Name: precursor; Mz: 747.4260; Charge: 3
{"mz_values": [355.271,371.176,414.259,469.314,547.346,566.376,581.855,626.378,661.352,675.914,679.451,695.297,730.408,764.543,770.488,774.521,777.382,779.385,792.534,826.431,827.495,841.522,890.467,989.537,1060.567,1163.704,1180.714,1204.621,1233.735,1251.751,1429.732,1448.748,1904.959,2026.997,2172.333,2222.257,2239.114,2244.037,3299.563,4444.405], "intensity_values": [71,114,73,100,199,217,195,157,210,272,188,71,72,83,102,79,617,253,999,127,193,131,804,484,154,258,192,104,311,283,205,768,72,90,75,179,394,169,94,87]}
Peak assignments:
b3	355.27
b4	469.31
b10++	547.35
b11-H2O++	581.86
b12++	626.38
b13++	675.91
b6	679.45
a7	764.54
b7-H2O	774.52
y6	777.38
b7	792.53
y7	890.47
y8	989.54
y9	1060.57
b11	1180.71
y11	1204.62
b12-H2O	1233.74
b12	1251.75
y13	1448.75
Peptide call: KLLNPILPFGSAVLDEC[Carbamidomethyl]LLK - 50%; KILNPILPFGSAVLDEC[Carbamidomethyl]LLK - 50%
Measured neutral mass: 2239.256 Da

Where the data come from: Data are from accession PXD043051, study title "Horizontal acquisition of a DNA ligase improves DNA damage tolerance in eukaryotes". Source organism: Adineta vaga. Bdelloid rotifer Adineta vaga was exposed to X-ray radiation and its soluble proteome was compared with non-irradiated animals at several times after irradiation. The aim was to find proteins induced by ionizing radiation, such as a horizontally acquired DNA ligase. Recorded for this sample: material: whole animal soluble protein extract. Proteins were digested with trypsin. Note that the instrument was timsTOF Pro.